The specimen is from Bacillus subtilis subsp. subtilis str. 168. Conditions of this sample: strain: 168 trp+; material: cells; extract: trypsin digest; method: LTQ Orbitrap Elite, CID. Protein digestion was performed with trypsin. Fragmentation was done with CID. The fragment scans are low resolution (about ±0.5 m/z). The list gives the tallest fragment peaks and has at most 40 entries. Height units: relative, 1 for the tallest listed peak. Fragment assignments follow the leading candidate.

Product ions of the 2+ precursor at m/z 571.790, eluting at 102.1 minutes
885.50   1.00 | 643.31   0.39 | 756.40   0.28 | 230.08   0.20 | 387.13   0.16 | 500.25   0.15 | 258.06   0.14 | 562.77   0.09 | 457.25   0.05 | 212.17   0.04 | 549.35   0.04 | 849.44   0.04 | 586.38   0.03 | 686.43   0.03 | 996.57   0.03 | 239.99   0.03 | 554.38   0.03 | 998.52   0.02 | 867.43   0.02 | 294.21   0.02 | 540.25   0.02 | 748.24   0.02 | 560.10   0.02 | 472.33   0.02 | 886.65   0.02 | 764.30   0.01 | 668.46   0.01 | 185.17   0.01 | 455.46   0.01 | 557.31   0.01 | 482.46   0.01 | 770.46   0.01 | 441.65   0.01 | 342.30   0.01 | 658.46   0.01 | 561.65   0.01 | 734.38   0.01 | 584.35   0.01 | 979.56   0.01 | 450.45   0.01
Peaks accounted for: 294.21 (y2), 457.25 (y3), 586.38 (y4), 643.31 (y5), 756.40 (y6), 885.50 (y7), 998.52 (y8), 258.06 (b2), 387.13 (b3), 500.25 (b4), 557.31 (b5), 686.43 (b6), 849.44 (b7), 996.57 (b8), 867.43 (y7-H2O), 540.25 (b5-NH3), 230.08 (a2), 562.77 (p-H2O 2+), 886.65 (y7 iso1)
Sequence: [+57.0215]-SLELGEYFK
How sure: more likely than not